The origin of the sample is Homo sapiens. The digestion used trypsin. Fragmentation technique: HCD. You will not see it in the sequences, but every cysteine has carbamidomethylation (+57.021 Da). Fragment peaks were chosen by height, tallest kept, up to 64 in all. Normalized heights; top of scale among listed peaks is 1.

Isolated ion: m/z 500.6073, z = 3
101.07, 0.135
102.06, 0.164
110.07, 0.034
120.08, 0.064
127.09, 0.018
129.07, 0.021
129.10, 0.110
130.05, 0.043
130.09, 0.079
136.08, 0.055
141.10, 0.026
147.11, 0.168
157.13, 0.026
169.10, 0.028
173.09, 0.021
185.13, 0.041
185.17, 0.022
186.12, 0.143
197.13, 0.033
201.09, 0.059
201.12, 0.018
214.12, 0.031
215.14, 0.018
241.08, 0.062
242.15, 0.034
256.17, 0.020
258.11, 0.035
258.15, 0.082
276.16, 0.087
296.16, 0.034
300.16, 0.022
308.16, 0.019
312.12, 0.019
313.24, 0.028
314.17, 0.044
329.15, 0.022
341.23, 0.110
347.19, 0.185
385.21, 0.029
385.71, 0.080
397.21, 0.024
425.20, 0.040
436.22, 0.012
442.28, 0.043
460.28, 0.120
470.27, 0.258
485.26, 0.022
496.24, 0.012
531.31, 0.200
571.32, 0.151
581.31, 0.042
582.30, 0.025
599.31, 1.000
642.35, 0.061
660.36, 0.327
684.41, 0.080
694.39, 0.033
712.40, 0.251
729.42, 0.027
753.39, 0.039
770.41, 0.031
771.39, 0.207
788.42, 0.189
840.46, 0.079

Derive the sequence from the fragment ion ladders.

The precursor m/z of 500.6073 at charge 3+ translates to a neutral mass of 1498.800 Da.

Reading the y ions from the C-terminus, with water plus a proton (19.018) as the start:
y1 147.11: +128.09 = K
y2 276.16: +129.05 = E
y3 347.19: +71.03 = A
y4 460.28: +113.09 = L/I
y5 531.31: +71.03 = A
y6 660.36: +129.05 = E
y7 788.42: +128.06 = Q
Gap between the last y ion and the whole peptide (MH+): 711.39 = a gap (residues unknown)

b-ion series, N-terminus onward, starting at 1.007 (a proton):
b 341.23: +340.22 = a gap (residues unknown)
b 470.27: +129.04 = E
b 599.31: +129.04 = E
b 712.40: +113.09 = L/I
b 840.46: +128.06 = Q

What the steps support is <gap 340.22>EELQEALAEK; they leave the rest open. L stands for leucine or isoleucine, which have the same mass.

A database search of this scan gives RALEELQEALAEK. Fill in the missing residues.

RAL accounts for the 340.22 gap (calc. 340.222).
The peptide's calculated mass is 1498.799 Da.

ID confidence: firm
Explained peaks:
101.07	immonium Q
102.06	immonium E
129.10	y(1)-H2O
130.09	y(1)-NH3
147.11	y(1)
157.13	int(AL-CO)
173.09	int(EA-CO)
185.13	int(AL)
201.09	int(EA)
242.15	int(LQ)
256.17	int(ALA)
258.15	y(2)-H2O
276.16	y(2)
296.16	int(ALE-H2O)
300.16	b(5)^2
313.24	a(3)
314.17	int(ALE)
329.15	int(QEA)
341.23	b(3)
347.19	y(3)
385.21	int(EALA)
385.71	y(7)-H2O^2
460.28	y(4)
470.27	b(4)
485.26	b(8)^2
531.31	y(5)
571.32	a(5)
581.31	b(5)-H2O
599.31	b(5)
642.35	y(6)-H2O
660.36	y(6)
684.41	a(6)
694.39	b(6)-H2O
712.40	b(6)
770.41	y(7)-H2O
771.39	y(7)-NH3
788.42	y(7)
840.46	b(7)